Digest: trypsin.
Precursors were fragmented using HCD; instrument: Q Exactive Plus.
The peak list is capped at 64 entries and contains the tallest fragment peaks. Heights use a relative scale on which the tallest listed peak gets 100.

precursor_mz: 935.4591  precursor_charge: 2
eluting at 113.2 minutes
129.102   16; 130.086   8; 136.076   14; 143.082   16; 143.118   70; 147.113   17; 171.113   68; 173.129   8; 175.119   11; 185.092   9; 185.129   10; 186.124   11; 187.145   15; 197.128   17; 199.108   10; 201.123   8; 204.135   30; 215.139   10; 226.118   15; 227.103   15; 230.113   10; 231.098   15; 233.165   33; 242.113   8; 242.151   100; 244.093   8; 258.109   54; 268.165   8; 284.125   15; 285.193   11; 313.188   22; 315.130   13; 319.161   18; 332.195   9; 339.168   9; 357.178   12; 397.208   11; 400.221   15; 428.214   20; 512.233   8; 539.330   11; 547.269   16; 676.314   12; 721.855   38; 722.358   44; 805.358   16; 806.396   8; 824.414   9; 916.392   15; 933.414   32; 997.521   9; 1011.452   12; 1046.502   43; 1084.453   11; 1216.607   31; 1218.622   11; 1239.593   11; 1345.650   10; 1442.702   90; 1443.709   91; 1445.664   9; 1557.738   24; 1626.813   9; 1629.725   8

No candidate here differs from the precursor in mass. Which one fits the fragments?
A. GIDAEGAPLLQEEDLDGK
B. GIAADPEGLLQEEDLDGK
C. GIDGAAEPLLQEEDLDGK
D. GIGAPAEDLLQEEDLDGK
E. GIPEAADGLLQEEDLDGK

B

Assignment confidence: confident
Fragment ions: 147.113 [y1], 204.135 [y2], 319.161 [y3], 547.269 [y5], 676.314 [y6], 805.358 [y7], 933.414 [y8], 1046.502 [y9], 1216.607 [y11], 1345.650 [y12], 1442.702 [y13], 721.855 [y13++], 1557.738 [y14], 171.113 [b2], 242.151 [b3], 313.188 [b4], 428.214 [b5], 824.414 [b9], 129.102 [y1-H2O], 130.086 [y1-NH3], 186.124 [y2-H2O], 916.392 [y8-NH3], 143.118 [a2], 285.193 [a4], 400.221 [a5], 143.082 [AA internal], 185.129 [IA internal], 199.108 [PE-CO internal], 227.103 [PE internal], 230.113 [QE-CO internal], 258.109 [QE internal], 284.125 [ADP internal], 397.208 [PEGL internal], 722.358 [y13++ 13C], 1443.709 [y13 13C]